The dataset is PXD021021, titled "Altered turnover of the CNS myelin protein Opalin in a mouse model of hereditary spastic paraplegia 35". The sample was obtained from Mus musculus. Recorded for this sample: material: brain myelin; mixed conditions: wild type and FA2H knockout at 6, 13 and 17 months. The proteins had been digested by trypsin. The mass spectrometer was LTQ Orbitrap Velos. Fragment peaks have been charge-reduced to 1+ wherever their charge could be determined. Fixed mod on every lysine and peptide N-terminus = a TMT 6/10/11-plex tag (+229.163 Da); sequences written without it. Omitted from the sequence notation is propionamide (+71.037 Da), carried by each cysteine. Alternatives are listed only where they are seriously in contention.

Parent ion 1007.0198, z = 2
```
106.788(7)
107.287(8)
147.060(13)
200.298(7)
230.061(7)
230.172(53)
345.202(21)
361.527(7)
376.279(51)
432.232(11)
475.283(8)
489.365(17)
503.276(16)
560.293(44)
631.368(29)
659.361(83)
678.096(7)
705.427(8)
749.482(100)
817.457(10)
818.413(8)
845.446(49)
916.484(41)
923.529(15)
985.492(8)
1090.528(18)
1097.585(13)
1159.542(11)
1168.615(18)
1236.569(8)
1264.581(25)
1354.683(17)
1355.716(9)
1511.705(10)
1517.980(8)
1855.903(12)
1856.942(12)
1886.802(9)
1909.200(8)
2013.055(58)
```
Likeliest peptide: DSAGVWACCPYLK (0.99)
Mods: only the fixed ones; Formula: C85[13C]8H143N19[15N]2O24S2; Bonds covered: 11 of 12; Species: Mus musculus; Observed mass: 2012.025 Da; Stretches of unproven order: P10-Y11
What each peak is: 230.172: whole tag, 345.202: b1, 376.279: y1, 432.232: b2, 475.283: a3, 489.365: y2, 503.276: b3, 560.293: b4, 631.368: a5, 659.361: b5, 749.482: y4, 845.446: b6, 916.484: b7, 923.529: y5, 1090.528: b8, 1097.585: y6, 1168.615: y7, 1264.581: b9, 1354.683: y8, 2013.055: prec